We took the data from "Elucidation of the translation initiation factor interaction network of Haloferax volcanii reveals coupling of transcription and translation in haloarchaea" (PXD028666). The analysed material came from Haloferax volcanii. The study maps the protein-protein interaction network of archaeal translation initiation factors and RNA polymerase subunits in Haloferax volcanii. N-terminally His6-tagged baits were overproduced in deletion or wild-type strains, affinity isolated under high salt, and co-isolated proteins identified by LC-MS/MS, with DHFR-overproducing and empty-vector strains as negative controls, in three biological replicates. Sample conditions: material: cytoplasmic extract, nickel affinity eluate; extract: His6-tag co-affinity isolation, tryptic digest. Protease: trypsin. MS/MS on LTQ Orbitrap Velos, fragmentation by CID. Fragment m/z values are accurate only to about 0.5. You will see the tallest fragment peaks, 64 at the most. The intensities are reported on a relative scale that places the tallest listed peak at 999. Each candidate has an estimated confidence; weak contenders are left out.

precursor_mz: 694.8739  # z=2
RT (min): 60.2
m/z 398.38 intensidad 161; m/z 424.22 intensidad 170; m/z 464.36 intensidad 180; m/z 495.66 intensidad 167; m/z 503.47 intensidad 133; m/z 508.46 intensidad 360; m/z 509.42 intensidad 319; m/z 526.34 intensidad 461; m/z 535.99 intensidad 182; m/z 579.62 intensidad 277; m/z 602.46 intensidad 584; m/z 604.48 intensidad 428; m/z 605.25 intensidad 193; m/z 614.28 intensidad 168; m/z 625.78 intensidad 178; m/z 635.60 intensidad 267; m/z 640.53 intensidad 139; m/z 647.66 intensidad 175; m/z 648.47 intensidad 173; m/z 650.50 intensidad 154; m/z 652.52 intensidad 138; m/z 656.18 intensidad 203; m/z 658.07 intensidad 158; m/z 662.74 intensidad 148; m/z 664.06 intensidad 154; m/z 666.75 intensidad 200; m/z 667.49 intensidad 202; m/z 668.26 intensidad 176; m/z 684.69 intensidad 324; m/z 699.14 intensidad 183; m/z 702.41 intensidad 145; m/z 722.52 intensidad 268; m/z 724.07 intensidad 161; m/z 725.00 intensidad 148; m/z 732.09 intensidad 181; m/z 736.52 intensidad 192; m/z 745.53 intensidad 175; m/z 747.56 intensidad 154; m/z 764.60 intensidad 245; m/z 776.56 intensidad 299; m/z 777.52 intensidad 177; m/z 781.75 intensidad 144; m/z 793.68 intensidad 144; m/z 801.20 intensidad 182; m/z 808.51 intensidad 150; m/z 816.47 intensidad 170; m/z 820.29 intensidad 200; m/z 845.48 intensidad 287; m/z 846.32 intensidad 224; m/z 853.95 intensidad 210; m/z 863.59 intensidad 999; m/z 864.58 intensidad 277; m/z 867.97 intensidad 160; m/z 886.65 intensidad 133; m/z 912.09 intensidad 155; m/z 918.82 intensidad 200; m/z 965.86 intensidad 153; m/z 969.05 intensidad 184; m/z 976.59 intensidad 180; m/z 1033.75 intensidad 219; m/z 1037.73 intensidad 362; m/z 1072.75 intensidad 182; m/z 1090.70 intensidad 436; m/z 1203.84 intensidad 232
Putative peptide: GQLGGLSTATADAVK
Confidence in the match: 0.99
Molecular formula: C58H101N17O22 | Calculated mass: 1387.7307 Da | Intensity explained: 35% | Backbone bonds with an ion: 9 of 14 | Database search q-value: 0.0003 | Protein: Methylmalonyl Co-A mutase-associated GTPase MeaB (meaB, A0A558G8S4) | Species: Haloferax volcanii | Precursor neutral mass: 1387.733 Da | Stretches of unproven order: G1-Q2, T8-A9, A11-D12, A13-K15
Peak labels: 503.47 [y5]; 508.46 [b6-H2O]; 526.34 [b6]; 602.46 [y13++]; 604.48 [y6]; 776.56 [y8]; 777.52 [y8 isotope]; 863.59 [y9]; 864.58 [y9 isotope]; 886.65 [b10]; 976.59 [y10]; 1033.75 [y11]; 1072.75 [b12]; 1090.70 [y12]; 1203.84 [y13]